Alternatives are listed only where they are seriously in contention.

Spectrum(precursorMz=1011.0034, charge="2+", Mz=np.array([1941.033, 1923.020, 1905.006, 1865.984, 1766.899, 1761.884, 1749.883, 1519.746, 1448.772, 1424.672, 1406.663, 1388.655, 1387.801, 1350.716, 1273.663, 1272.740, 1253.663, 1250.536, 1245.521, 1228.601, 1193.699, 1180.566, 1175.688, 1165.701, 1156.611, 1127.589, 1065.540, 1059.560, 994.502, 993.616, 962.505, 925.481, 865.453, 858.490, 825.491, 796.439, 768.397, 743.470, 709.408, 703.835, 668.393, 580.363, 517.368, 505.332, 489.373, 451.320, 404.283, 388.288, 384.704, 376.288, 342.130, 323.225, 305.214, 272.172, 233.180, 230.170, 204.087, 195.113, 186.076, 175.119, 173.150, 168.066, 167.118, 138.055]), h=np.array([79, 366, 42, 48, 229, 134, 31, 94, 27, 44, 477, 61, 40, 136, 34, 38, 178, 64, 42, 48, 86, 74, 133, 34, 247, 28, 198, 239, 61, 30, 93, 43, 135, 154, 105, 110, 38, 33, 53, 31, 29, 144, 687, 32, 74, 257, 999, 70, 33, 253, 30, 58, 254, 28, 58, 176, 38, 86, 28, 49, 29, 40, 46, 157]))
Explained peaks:
305.214 whole tag
342.130 internal-PED
376.288 a1
404.283 b1
451.320 y1
489.373 a2
517.368 b2
580.363 y2
703.835 y10-H3PO4^2
709.408 y3
743.470 b4
796.439 y4
858.490 b5
925.481 y5
994.502 y6-H3PO4
1065.540 y7-H3PO4
1127.589 b8-H3PO4
1180.566 y8-H3PO4
1406.663 y10-H3PO4
1519.746 y11-H3PO4
Proposed sequence: [TMTpro]-VIPEDAS[Phospho]ESEEK[TMTpro] 0.99
PTMs: a TMTpro tag on the N-terminus, phosphorylation on S7 and a TMTpro tag on K12; Chemical formula: C71[13C]14H140N15[15N]4O34P; Calculated monoisotopic mass: 2019.9899 Da; Precursor mass error: +1.2 ppm; Explained intensity: 52%; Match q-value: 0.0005; Protein: Activity-dependent neuroprotector homeobox protein (ADNP, Q9H2P0); Species: Homo sapiens; Observed mass: 2019.992 Da; Order not fixed by the main ion series: P3-E4, A6-S7

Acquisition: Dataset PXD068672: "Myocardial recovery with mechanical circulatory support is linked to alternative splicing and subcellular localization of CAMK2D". Sample source (organism): Homo sapiens. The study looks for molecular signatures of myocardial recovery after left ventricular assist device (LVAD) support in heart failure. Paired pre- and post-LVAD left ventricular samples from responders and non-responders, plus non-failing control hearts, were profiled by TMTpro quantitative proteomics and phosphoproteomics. The sample: material: left ventricular myocardium. Cleaved with trypsin. Mass spectrometer used: Q Exactive HF-X. Note that fragments of known charge are reported as if singly charged.